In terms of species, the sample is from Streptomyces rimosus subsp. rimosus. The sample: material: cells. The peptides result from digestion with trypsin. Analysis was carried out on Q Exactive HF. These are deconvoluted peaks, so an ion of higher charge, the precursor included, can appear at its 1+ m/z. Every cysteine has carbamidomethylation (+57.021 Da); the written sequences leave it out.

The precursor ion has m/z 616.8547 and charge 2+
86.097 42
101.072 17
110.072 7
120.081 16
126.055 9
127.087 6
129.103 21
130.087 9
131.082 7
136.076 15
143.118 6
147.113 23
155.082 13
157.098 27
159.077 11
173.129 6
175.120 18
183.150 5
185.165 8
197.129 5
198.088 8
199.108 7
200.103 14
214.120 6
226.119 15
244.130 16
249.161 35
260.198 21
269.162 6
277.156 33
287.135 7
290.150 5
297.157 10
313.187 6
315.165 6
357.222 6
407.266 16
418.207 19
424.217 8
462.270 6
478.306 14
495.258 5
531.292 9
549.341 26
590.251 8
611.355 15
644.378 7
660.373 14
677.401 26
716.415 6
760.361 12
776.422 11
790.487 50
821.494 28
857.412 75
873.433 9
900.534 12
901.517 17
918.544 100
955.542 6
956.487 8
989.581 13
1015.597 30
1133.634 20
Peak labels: immonium L/I 86.097 | immonium Q 101.072 | immonium F 120.081 | a2+ 129.103 | y1-NH3+ 130.087 | internal SA-CO 131.082 | y1+ 147.113 | b2+ 157.098 | internal SA 159.077 | internal AQ 200.103 | b3-H2O+ 226.119 | b3+ 244.130 | y2+ 260.198 | internal SAQ 287.135 | internal AAF 290.150 | b4-H2O+ 297.157 | internal AQL 313.187 | b4+ 315.165 | y3+ 407.266 | internal QAAF 418.207 | y4+ 478.306 | y5+ 549.341 | y6-NH3+ 660.373 | y6+ 677.401 | y7+ 790.487 | y8-NH3+ 901.517 | y8+ 918.544 | b10-NH3+ 956.487 | y9+ 989.581 | y11+ 1133.634
Ranking:
1. VGSAQLQAAFLK	confident
Modified residues: none
Formula: C56H93N15O16
Monoisotopic mass: 1231.6925 Da
Intensity explained: 57%
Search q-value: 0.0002
Protein: Tripeptidyl aminopeptidase (tap1, A0ABY3YX68)
Measured neutral mass: 1231.695 Da
Stretches of unproven order: none